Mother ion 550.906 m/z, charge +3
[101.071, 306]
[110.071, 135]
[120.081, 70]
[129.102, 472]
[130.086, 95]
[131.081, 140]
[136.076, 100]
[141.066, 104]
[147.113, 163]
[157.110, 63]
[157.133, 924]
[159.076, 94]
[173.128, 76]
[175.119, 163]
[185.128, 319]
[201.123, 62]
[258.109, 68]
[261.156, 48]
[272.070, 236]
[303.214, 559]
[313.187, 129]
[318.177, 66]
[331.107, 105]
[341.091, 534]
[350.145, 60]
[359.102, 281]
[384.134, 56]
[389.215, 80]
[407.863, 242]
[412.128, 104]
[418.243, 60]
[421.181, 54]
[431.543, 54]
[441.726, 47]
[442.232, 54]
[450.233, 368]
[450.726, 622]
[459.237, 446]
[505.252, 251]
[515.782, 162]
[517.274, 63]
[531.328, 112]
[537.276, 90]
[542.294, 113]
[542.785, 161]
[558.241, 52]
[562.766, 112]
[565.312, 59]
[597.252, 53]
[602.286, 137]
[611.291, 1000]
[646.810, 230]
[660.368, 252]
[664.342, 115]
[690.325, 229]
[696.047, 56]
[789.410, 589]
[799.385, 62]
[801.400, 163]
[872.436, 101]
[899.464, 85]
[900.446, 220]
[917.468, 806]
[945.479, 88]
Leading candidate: C[+39.9949]GASAPDHAHFQAGNK
Assignment confidence: 0.70
Fragment ions: 147.113 = y1, 261.156 = y2, 131.081 = y2^2+, 318.177 = y3, 389.215 = y4, 517.274 = y5, 664.342 = y6, 801.400 = y7, 872.436 = y8, 505.252 = y9^2+, 562.766 = y10^2+, 611.291 = y11^2+, 646.810 = y12^2+, 690.325 = y13^2+, 272.070 = b3, 359.102 = b4, 129.102 = y1-18, 130.086 = y1-17, 602.286 = y11-18^2+, 341.091 = b4-18, 412.128 = b5-18, 331.107 = a4, 350.145 = PDH internal, 421.181 = APDH internal, 558.241 = PDHAH internal, 101.071 = imm(Q), 110.071 = imm(H), 120.081 = imm(F)

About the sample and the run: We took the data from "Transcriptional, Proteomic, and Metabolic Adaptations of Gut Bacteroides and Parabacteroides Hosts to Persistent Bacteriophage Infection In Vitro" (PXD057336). Cleaved with trypsin. MS instrument: Orbitrap Exploris 480 | fragmentation: HCD.